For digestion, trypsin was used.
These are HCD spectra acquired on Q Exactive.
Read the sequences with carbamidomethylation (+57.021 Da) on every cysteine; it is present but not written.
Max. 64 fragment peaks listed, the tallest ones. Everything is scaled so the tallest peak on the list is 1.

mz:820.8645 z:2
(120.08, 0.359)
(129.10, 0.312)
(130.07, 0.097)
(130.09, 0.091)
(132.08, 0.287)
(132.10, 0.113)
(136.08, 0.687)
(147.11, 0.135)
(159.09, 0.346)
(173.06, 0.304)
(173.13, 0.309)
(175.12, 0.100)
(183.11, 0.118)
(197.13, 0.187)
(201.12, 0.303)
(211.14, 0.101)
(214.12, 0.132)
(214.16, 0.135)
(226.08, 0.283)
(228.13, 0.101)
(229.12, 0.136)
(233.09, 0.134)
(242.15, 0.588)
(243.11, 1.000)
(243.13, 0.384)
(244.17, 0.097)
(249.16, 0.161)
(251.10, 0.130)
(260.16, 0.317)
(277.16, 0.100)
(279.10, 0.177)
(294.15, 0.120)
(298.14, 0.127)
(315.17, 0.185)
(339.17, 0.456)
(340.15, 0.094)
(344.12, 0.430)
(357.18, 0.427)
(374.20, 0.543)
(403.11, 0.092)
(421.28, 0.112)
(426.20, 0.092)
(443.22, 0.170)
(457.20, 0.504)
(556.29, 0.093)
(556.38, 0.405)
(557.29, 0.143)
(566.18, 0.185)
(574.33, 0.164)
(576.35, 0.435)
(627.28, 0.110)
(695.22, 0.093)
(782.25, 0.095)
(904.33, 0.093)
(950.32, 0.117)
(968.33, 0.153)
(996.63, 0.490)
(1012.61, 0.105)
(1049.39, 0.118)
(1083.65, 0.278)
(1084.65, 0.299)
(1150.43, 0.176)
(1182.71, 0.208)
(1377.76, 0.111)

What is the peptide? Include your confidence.
YDDGDESWVTVNQL
Posterior probability: 0.99
Runners-up: -

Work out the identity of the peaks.
132.10 [y1], 136.08 [imm Y], 159.09 [imm W], 242.15 [y2-H2O], 243.13 [y2-NH3], 251.10 [a2], 260.16 [y2], 279.10 [b2], 357.18 [y3-NH3], 374.20 [y3], 403.11 [int DDGD], 443.22 [int TVNQ], 557.29 [y5-NH3], 566.18 [b5], 574.33 [y5], 695.22 [b6], 782.25 [b7], 950.32 [b8-H2O], 968.33 [b8], 1049.39 [b9-H2O], 1150.43 [b10-H2O]

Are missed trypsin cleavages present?
Zero missed sites.

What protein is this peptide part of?
Tudor domain-containing protein (NEMVEDRAFT_v1g247841, A7SWQ8), residues 528 to 541; the same sequence is also encoded elsewhere (other genes: 1).

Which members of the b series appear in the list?
b2, b5, b6, b7 and b8.

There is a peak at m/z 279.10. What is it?
The signal at m/z 279.10 is annotated b2: the first 2 residues (YD), charge 1+.